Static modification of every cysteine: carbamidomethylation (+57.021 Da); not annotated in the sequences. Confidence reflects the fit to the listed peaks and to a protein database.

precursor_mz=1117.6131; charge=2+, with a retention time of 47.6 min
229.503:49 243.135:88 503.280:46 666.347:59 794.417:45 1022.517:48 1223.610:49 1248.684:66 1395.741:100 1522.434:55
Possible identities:
1. IELQQNIFLLNEIYNELK (confidence 90%)
Modifications: none | Elemental formula: C103H164N24O31 | Calculated monoisotopic mass: 2233.1994 Da | Precursor error: +5.5 ppm | Bond coverage: 6 of 17 | Neutral mass: 2233.212 Da | Order not shown by the fragments: I1-E2, L3-I7, N11-I13, N15-K18
Peak labels:
243.14	b2
503.28	y4
666.35	y5
1022.52	y8
1248.68	y10
1395.74	y11

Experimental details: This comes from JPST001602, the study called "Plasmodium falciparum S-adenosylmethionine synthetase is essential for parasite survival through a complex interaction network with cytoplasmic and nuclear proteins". Peptides were generated by digestion with trypsin. How were the ions fragmented? By HCD.